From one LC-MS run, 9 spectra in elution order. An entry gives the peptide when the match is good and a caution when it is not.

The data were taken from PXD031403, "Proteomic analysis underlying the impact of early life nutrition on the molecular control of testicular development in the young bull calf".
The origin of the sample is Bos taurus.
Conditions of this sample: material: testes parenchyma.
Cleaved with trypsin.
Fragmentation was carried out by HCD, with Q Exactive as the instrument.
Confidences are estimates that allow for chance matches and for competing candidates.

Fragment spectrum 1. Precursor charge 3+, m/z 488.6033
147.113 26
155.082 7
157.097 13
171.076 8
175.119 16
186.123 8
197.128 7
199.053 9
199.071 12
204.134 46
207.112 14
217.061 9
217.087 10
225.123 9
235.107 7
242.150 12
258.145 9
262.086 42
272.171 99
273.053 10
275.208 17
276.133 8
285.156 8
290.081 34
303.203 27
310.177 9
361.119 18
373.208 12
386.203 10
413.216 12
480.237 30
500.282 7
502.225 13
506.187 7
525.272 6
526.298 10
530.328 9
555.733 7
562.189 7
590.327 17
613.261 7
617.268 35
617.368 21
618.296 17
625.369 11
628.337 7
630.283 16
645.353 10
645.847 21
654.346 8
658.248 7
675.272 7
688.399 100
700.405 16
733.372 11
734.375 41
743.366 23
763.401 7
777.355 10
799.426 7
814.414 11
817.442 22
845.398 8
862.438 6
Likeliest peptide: GVQLQTHPNVDKK
Certainty: very strong
Competing matches: -
Monoisotopic mass: 1462.7892 Da
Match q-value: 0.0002
Measured neutral mass: 1462.788 Da
Matched peaks: 147.11 [y1], 157.10 [b2], 275.21 [y2], 285.16 [b3], 373.21 [y3-NH3], 525.27 [y9-NH3²⁺], 526.30 [b5], 590.33 [y10²⁺], 645.35 [y11-H2O²⁺], 645.85 [y11-NH3²⁺], 700.41 [y6]

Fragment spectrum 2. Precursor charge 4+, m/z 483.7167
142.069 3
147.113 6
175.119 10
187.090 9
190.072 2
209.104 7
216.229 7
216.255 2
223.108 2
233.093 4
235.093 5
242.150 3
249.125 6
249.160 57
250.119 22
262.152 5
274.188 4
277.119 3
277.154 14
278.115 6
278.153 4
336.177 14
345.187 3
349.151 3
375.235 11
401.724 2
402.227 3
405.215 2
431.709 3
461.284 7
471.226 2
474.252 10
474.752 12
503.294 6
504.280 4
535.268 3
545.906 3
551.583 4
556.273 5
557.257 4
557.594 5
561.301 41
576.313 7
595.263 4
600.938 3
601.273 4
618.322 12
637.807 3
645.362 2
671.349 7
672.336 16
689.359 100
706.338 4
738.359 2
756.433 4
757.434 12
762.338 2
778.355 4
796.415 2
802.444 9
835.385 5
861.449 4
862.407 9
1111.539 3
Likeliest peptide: MMNGSHYSYSENRVEK
Certainty: strong
Competing matches: -
Monoisotopic mass: 1930.8302 Da
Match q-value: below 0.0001
Measured neutral mass: 1930.838 Da
Matched peaks: 147.11 [y1], 235.09 [a2], 471.23 [y11³⁺], 556.27 [y9²⁺], 557.26 [y14³⁺], 557.59 [y14³⁺ M+1], 600.94 [y15³⁺], 601.27 [y15³⁺ M+1], 637.81 [y10²⁺], 645.36 [y5], 706.34 [y11²⁺], 778.36 [y13²⁺], 835.39 [y14²⁺], 861.45 [y7], 1111.54 [y9]

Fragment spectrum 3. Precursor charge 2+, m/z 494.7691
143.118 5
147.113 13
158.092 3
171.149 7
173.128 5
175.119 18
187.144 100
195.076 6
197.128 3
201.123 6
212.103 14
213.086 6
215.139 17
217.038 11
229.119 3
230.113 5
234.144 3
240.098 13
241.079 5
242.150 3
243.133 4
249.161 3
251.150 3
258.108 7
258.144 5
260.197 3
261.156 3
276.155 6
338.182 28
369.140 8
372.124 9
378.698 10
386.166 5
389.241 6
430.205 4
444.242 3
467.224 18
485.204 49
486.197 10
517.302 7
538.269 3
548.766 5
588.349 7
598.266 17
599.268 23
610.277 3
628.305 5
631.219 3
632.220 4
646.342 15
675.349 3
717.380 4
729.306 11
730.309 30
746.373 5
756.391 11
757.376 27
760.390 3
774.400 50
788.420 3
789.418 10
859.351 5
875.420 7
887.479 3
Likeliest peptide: TLQEQLEK
Certainty: very strong
Competing matches: -
Monoisotopic mass: 987.5237 Da
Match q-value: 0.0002
Measured neutral mass: 987.524 Da
Matched peaks: 147.11 [y1], 187.14 [a2], 197.13 [b2-H2O], 215.14 [b2], 258.14 [y2-H2O], 276.16 [y2], 378.70 [y6-H2O²⁺], 386.17 [int. QEQ], 389.24 [y3], 444.24 [y7²⁺], 517.30 [y4], 646.34 [y5], 756.39 [y6-H2O], 757.38 [y6-NH3], 774.40 [y6], 887.48 [y7]

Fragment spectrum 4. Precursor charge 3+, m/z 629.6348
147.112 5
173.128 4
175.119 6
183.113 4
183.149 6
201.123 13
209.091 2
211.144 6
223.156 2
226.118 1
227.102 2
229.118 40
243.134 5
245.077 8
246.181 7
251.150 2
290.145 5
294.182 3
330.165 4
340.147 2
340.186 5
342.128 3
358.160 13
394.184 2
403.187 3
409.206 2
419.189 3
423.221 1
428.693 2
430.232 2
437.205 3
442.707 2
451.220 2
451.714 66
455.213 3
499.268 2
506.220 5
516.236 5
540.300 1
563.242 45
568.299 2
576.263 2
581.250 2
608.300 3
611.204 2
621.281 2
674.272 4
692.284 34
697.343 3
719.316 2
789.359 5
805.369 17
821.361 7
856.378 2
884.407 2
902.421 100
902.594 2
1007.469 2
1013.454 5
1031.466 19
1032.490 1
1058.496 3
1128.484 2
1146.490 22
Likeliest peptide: LGLM[Oxidation]RDDTIHENDDVK
Certainty: strong
Competing matches: -
Monoisotopic mass: 1885.8840 Da
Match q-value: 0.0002
Measured neutral mass: 1885.883 Da
Matched peaks: 147.11 [y1], 246.18 [y2], 428.69 [y7²⁺], 608.30 [prec-CH4SO³⁺], 719.32 [y6], 821.36 [b14²⁺], 856.38 [y7]
Apparently also in the isolation window: IDEPLEGSEDR (2+), giving 175.12 [y1], 229.12 [b2], 290.15 [y2], 358.16 [b3], 419.19 [y3], 455.21 [b4], 506.22 [y4], 563.24 [y5], 568.30 [b5], 692.28 [y6], 697.34 [b6], 805.37 [y7], 902.42 [y8], 1031.47 [y9], 1146.49 [y10]

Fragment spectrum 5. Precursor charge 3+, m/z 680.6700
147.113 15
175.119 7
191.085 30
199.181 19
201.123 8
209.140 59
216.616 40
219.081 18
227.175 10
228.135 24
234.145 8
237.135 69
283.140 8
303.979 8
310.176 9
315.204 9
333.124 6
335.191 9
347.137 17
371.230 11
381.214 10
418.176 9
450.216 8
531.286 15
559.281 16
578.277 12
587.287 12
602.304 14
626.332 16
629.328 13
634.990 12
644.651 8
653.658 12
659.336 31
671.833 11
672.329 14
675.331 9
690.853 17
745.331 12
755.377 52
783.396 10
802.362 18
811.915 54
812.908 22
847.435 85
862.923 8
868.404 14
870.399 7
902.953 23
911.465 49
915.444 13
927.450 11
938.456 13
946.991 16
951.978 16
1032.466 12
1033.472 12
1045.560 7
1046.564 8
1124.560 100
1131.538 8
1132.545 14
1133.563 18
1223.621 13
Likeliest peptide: M[Oxidation]AQALEELRAQHDEQVR
Certainty: very strong
Competing matches: -
Monoisotopic mass: 2038.9854 Da
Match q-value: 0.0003
Measured neutral mass: 2038.988 Da
Matched peaks: 175.12 [y1], 191.09 [a2], 219.08 [b2], 283.14 [b3-CH4SO], 347.14 [b3], 418.18 [b4], 531.29 [y4], 626.33 [y10²⁺], 659.34 [prec-CH4SO³⁺], 690.85 [y11²⁺], 755.38 [y12²⁺], 811.92 [y13²⁺], 847.44 [y14²⁺], 902.95 [y15-NH3²⁺], 911.47 [y15²⁺], 946.99 [y16²⁺]
Apparently also in the isolation window: HVSVNFVQDTSK (2+), giving 147.11 [y1], 234.15 [y2], 237.14 [b2], 335.19 [y3], 578.28 [y5], 938.46 [y8], 1124.56 [y10], 1223.62 [y11]

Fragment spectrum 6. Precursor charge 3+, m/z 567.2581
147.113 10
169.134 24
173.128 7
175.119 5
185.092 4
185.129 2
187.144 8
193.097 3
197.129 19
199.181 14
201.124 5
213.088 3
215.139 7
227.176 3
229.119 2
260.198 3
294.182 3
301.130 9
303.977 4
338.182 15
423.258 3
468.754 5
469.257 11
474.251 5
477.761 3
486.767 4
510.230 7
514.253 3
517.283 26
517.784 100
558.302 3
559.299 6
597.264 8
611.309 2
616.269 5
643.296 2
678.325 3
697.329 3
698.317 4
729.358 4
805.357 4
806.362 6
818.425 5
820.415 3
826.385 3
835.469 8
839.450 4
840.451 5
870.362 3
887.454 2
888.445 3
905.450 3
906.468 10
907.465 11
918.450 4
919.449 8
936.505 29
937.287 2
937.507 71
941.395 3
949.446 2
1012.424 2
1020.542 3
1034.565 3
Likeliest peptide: SLYHDITGDTSGDYR
Certainty: strong
Competing matches: -
Monoisotopic mass: 1698.7485 Da
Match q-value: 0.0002
Measured neutral mass: 1698.752 Da
Matched peaks: 173.13 [a2], 175.12 [y1], 201.12 [b2], 338.18 [y2], 510.23 [y4], 597.26 [y5], 616.27 [b5], 698.32 [y6], 729.36 [b6], 870.36 [y8]
Apparently also in the isolation window: VPPSTVEYLK (2+), giving 147.11 [y1], 197.13 [b2], 260.20 [y2], 294.18 [b3], 423.26 [y3], 839.45 [y7], 936.51 [y8]

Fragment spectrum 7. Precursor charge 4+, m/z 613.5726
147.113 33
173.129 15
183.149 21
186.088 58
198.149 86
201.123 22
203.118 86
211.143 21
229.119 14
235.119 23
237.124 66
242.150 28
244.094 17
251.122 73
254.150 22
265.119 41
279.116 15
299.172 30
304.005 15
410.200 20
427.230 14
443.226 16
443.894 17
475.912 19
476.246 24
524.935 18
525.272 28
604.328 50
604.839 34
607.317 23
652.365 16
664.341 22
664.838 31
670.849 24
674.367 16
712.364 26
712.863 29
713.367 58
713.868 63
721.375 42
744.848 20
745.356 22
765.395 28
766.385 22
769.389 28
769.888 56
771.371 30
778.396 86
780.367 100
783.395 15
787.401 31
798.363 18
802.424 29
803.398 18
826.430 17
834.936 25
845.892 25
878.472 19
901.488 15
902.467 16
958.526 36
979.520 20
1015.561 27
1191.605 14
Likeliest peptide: ANLQIDQLNTDLNLERSHTQK
Certainty: strong
Competing matches: -
Monoisotopic mass: 2450.2514 Da
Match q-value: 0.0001
Measured neutral mass: 2450.261 Da
Matched peaks: 147.11 [y1], 186.09 [b2], 299.17 [b3], 410.20 [b4-NH3], 427.23 [b4], 443.23 [y7²⁺], 604.33 [y10-H2O²⁺], 670.85 [y11²⁺], 712.36 [y12-H2O²⁺], 712.86 [y12-NH3²⁺], 721.38 [y12²⁺], 765.40 [b7-H2O], 769.39 [y13-H2O²⁺], 769.89 [y13-NH3²⁺], 778.40 [y13²⁺], 783.40 [b7], 826.43 [y14-NH3²⁺], 834.94 [y14²⁺], 878.47 [b8-H2O]

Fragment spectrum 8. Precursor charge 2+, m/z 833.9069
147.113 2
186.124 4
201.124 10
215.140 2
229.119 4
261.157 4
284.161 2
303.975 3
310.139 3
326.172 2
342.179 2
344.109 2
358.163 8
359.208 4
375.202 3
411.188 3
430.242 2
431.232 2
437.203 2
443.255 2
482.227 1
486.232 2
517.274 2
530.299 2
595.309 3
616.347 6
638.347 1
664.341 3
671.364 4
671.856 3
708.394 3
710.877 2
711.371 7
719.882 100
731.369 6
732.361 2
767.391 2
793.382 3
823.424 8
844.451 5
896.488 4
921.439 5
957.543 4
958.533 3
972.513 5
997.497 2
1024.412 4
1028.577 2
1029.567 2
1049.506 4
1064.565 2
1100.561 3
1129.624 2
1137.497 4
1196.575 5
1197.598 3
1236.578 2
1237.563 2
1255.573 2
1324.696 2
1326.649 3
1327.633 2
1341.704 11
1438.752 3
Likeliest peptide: LEDIFQQEFSAPSR
Certainty: strong
Competing matches: -
Monoisotopic mass: 1665.7999 Da
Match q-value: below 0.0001
Measured neutral mass: 1665.799 Da
Matched peaks: 215.14 [a2], 342.18 [y3-NH3], 358.16 [b3], 359.21 [y3], 430.24 [y4], 517.27 [y5], 664.34 [y6], 793.38 [y7], 921.44 [y8], 1049.51 [y9], 1196.58 [y10], 1237.56 [b10]
Apparently also in the isolation window: DLPPDTALLDLQNNK (2+), giving 147.11 [y1], 229.12 [b2], 261.16 [y2], 326.17 [b3], 375.20 [y3], 616.35 [y5], 731.37 [y6], 823.42 [b8], 844.45 [y7], 957.54 [y8], 1028.58 [y9], 1129.62 [y10], 1341.70 [y12], 1438.75 [y13]

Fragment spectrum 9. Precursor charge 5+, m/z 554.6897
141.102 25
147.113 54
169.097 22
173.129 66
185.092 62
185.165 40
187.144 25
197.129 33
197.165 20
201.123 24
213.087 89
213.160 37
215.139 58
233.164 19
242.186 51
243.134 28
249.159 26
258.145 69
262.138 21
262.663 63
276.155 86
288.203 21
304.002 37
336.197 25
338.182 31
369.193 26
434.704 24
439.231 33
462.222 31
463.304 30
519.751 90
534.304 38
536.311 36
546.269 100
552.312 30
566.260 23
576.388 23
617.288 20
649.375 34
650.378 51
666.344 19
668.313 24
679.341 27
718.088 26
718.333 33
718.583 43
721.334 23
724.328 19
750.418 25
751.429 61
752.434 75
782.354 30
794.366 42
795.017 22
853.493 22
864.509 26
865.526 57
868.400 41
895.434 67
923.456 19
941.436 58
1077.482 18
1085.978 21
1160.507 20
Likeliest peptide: HVIIIMTDGLHNM[Oxidation]GGDPVTVIHDIR
Certainty: very weak
Competing matches: HVIIIM[Oxidation]TDGLHNMGGDPVTVIHDIR, very weak
The site of the modification is ambiguous.
Measured neutral mass: 2768.412 Da
Matched peaks under the best match: 262.14 [y4-NH3²⁺], 288.20 [y2], 463.30 [b4], 576.39 [b5], 853.49 [y7]